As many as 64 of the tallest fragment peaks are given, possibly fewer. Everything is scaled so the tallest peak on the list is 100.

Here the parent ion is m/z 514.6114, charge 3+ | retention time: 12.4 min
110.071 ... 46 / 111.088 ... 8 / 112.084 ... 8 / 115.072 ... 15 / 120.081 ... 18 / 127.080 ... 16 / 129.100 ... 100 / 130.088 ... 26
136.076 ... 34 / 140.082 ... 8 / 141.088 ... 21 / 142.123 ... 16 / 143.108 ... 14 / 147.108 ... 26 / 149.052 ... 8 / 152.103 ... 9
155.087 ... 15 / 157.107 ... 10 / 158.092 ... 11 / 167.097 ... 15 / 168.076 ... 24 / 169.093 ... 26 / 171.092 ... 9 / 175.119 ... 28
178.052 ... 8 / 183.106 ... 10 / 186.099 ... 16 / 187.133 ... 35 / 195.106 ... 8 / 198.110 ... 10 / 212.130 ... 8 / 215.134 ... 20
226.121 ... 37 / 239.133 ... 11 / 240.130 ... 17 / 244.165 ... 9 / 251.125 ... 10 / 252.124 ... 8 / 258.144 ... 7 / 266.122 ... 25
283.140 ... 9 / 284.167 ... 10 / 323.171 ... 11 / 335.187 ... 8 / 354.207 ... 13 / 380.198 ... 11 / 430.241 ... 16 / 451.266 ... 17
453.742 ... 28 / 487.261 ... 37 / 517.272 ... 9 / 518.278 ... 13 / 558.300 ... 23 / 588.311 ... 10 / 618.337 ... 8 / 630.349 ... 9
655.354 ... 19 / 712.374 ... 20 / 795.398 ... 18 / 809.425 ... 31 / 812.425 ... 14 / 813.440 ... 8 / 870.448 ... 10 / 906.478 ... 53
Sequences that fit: no peptide assigned

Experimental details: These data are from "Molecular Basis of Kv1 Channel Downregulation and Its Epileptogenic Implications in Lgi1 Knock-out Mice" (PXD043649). The sample was prepared from Mus musculus. Experimental condition: extract: anti-Kv1.2 immunoprecipitate (CHAPS-solubilised). The sample was digested using trypsin. Recorded on Q Exactive.